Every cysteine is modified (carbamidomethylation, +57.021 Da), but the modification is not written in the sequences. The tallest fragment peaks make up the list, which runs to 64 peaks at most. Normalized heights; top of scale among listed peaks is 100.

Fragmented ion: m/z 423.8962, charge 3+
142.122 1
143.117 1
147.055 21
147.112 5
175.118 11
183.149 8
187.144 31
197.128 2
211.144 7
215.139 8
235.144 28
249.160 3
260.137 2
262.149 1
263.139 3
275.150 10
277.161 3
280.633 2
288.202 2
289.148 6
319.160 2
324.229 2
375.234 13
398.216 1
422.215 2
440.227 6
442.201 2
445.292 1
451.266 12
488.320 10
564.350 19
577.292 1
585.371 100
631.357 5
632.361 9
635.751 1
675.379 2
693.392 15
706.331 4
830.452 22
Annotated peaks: 175.118 [y1] | 288.202 [y2] | 289.148 [b4++] | 422.215 [b3-H2O] | 440.227 [b3] | 451.266 [y3] | 564.350 [y4] | 577.292 [b4] | 675.379 [y5-H2O] | 693.392 [y5] | 706.331 [b5] | 830.452 [y6]
Ranking:
#1 [+26.0157]-HLYHELYLR (0.85)
Error: +0.1 ppm
Share of listed intensity explained: 27%
Neutral mass: 1268.667 Da

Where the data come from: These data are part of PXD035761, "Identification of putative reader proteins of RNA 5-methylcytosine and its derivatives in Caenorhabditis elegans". The sample derives from Caenorhabditis elegans. Conditions of this sample: material: whole worm lysate, RNA bait pulldown; time: gravid adult; medium: NGM plates with E. coli HB101. The proteins underwent trypsin digestion. The instrument was Q Exactive. The software merged each recognised isotope cluster into one peak at charge 1.